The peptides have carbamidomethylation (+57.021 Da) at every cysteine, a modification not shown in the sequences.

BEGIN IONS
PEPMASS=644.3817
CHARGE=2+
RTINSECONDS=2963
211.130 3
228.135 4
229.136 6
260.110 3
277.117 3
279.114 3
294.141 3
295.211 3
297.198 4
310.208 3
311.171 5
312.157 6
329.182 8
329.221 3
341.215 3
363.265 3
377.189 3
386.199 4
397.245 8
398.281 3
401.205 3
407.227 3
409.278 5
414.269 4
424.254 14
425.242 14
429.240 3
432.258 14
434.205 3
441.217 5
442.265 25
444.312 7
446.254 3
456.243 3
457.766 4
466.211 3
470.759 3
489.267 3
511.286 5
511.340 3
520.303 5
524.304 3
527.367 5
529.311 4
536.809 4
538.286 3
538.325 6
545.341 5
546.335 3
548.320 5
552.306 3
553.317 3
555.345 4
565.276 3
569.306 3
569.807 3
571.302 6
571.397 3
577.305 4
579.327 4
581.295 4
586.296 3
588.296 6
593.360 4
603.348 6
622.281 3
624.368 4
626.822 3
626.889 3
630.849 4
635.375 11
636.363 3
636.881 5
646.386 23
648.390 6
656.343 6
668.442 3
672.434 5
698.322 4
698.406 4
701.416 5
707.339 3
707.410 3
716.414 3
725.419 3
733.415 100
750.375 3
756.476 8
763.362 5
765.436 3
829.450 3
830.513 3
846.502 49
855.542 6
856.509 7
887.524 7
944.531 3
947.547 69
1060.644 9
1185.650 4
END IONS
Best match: LNITLSTLGSIR, almost certain
Theoretical neutral mass: 1286.7558 Da | Precursor error: -5.4 ppm | Share of listed intensity explained: 55% | Backbone bonds with an ion: 7 of 11 | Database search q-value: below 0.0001 | Measured neutral mass: 1286.749 Da | Order taken from the database: L1-N2, G9-R12
Ions assigned:
228.135,b2
311.171,int NIT-H2O
329.182,int NIT
341.215,b3
414.269,a4
424.254,b4-H2O
425.242,b4-NH3
432.258,y4
442.265,b4
538.325,b5-NH3
545.341,y5
555.345,b5
579.327,y11-NH3 2+
624.368,b6-H2O
635.375,precursor-H2O 2+
646.386,y6
725.419,b7-H2O
733.415,y7
846.502,y8
856.509,b8
947.547,y9
1060.644,y10

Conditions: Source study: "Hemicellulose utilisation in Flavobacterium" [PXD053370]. The specimen is from Flavobacterium sp. F52. Experimental condition: strain: DSM2064 (UW101); material: whole cells; medium: minimal A medium with xyloglucan. The peptides come from proteins digested with trypsin. These spectra were measured on Orbitrap Fusion.